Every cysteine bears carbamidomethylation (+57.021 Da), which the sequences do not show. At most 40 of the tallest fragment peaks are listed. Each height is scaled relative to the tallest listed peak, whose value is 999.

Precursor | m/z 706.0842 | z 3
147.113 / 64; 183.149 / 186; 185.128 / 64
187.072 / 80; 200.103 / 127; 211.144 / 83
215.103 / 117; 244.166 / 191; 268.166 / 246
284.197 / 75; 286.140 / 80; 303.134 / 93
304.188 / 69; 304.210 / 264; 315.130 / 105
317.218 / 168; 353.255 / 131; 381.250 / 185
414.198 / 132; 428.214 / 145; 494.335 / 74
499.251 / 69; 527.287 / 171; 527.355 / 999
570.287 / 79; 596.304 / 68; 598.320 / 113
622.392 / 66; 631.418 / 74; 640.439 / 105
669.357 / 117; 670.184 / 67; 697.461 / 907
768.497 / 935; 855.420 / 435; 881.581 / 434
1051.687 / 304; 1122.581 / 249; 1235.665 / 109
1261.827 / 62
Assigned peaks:
- y5, 527.355
- y8, 768.497
- y7, 697.461
- b9, 855.420
- y9, 881.581
- y11, 1051.687
- b12, 1122.581
- internal PIG, 268.166
- internal PI-CO, 183.149
- internal PIGL, 381.250
- b5, 527.287
- y3, 317.218
- internal DAQI, 428.214
- b4, 414.198
- internal AQ, 200.103
- b2, 215.103
- b7, 669.357
- b6, 598.320
- b13, 1235.665
- internal DAQ, 315.130
- y6, 640.439
- internal PI, 211.144
- internal DA, 187.072
- b3, 286.140
- internal IGL, 284.197
- y13++, 631.418
- internal PIGLL, 494.335
- internal IA, 185.128
- y1, 147.113
- y13, 1261.827
Top candidate: VDAQIAAGEPIGLLAGIPIGIK
ID confidence: 0.99
Could also be: none
Modifications: none
Precursor mass error: +0.2 ppm
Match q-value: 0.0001
Taxon: Synechocystis sp.

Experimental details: Organism: Synechocystis sp. PCC 6803 substr. GT-I. Sample conditions: strain: PCC 6803 substrain GT-I; material: cells; medium: BG-11; setting: turbidostat photobioreactor, artificial day-night light regime, 7% CO2. Proteolysis: trypsin. Which instrument and fragmentation? Q Exactive HF and HCD.